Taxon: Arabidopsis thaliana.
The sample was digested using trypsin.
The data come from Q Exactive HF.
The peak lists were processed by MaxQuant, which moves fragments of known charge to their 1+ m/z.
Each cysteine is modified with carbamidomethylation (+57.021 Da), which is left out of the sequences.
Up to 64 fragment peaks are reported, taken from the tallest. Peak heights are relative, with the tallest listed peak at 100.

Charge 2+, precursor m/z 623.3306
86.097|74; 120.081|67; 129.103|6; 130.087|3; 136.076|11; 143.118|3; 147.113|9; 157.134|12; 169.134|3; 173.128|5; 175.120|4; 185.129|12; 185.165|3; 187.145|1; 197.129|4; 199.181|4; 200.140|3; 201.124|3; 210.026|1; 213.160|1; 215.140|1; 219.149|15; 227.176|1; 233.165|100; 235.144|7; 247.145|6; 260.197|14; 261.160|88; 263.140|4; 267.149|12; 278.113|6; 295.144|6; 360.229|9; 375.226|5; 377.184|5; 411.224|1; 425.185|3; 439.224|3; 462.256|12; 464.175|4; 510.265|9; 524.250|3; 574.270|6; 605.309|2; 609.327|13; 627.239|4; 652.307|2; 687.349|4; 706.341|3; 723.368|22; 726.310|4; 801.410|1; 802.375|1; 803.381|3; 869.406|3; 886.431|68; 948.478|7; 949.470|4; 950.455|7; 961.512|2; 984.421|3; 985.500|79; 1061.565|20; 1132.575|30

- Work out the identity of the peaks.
  147.113 y1; 260.197 y2; 375.226 y3; 462.256 y4; 609.327 y5; 723.368 y6; 886.431 y7; 985.500 y8; 1132.575 y9; 261.160 b2; 360.229 b3; 129.103 y1-H2O; 130.087 y1-NH3; 706.341 y6-NH3; 869.406 y7-NH3; 233.165 a2; 219.149 internal-FV-CO; 235.144 internal-VY-CO; 247.145 internal-FV; 263.140 internal-VY; 278.113 internal-YN; 377.184 internal-VYN; 425.185 internal-YNF; 464.175 internal-NFSD; 524.250 internal-FVYN; 86.097 imm. L/I; 120.081 imm. F; 136.076 imm. Y

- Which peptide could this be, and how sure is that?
  IFVYNFSDLK
Probability: 0.99

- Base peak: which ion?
  The peak at m/z 233.165 is assigned to a2, which represents the first 2 residues (IF), charge 1+, minus CO.

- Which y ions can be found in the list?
  y1, y2, y3, y4, y5, y6, y7, y8 and y9.

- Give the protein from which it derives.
  Autophagy-related protein 18a (ATG18A, Q93VB2), residues 186 to 195 (shared; other genes: 2).